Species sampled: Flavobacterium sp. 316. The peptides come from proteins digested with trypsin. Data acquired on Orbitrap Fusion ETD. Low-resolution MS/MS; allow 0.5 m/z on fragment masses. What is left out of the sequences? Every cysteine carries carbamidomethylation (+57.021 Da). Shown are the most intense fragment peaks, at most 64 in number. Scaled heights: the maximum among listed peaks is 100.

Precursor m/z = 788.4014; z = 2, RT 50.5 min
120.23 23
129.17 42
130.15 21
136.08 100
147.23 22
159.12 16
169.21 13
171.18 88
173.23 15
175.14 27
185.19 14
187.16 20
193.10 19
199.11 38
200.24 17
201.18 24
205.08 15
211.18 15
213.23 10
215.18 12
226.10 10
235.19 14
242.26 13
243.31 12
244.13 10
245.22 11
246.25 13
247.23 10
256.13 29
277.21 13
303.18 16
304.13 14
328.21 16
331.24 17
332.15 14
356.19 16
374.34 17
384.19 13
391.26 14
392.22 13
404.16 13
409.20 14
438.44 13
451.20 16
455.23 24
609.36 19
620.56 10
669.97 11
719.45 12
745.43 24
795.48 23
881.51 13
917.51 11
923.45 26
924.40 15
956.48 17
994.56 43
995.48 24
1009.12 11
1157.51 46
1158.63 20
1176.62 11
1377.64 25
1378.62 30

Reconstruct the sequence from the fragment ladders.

Precursor (2+) at m/z 788.4014: neutral mass 1574.788 Da.

y ions: C-terminus first, starting mass water plus a proton (19.018):
y1 175.14: +156.12 = R
y2 246.25: +71.11 = A
y3 409.20: +162.95 = Y
y5 609.36: +200.16 = a mass that would fit A + E, or L/I + S, or T + V
y6 795.48: +186.12 = W
y7 923.45: +127.97 = K/Q
y8 994.56: +71.11 = A
y9 1157.51: +162.95 = Y
y11 1377.64: +220.13 = a mass that would fit G + Y
Last y ion to whole peptide (MH+): 198.16 = a mass that would fit P + T, or V + V

b-ion series, N-terminus onward, starting at 1.007 (a proton):
b2 199.11: +198.10 = a mass that would fit P + T, or V + V
b3 256.13: +57.02 = G

Between the cleavages of b 256.13 and y 1157.51, by the precursor mass: 163.16 = Y

Combined: <198.10>GYYA(K/Q)W<200.16>YAR. These steps give only the mass of each gap.

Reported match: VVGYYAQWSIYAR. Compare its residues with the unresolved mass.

VV weighs 198.137, for the gap of 198.10.
SI weighs 200.116, for the gap of 200.16.
Calculated mass 1574.788 Da; observed 1574.788 Da.

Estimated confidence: 99%
Peak annotations:
mz,ion
136.08,imm(Y)
171.18,a2
1157.51,y9
994.56,y8
199.11,b2
256.13,b3
175.14,y1
923.45,y7
1377.64,y11
995.48,y8 13C
795.48,y6
1158.63,y9 13C
609.36,y5
159.12,imm(W)
924.40,y7 13C
409.20,y3
391.26,a4 or y3-H2O
246.25,y2